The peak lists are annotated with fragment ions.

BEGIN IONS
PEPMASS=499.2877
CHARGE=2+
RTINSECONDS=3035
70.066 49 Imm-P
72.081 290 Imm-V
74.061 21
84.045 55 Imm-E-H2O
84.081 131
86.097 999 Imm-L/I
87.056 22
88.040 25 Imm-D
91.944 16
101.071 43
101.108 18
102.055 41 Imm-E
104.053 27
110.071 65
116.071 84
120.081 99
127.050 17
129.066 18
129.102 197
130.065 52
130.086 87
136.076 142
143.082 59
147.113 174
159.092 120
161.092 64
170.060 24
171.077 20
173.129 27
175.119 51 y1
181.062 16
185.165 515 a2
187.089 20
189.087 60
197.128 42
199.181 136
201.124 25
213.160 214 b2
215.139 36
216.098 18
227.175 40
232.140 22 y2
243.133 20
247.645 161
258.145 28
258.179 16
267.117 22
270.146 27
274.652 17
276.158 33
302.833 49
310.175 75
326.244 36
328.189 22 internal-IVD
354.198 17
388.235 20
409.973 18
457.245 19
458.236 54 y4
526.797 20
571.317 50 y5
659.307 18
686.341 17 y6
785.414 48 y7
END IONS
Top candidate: VIVDIPEGR
Assignment confidence: very high
Chemical formula: C44H76N12O14
Calculated mass: 996.5604 Da
Precursor mass error: +0.5 ppm
Bonds covered: 6 of 8
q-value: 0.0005
Protein's organism: Mus musculus
Residues the ladder does not order: V1-I2, P6-E7

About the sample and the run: The sample was sourced from Mus musculus. Sample conditions: strain: NRAS-mutated mouse melanoma cells; material: cultured melanoma cells; medium: HAM F-12 with 10% fetal bovine serum; extract: anti-ARAF immunoprecipitation, on-bead tryptic digest. The enzyme used for digestion was trypsin. The instrument in this experiment was Q Exactive HF-X; ions were fragmented by HCD.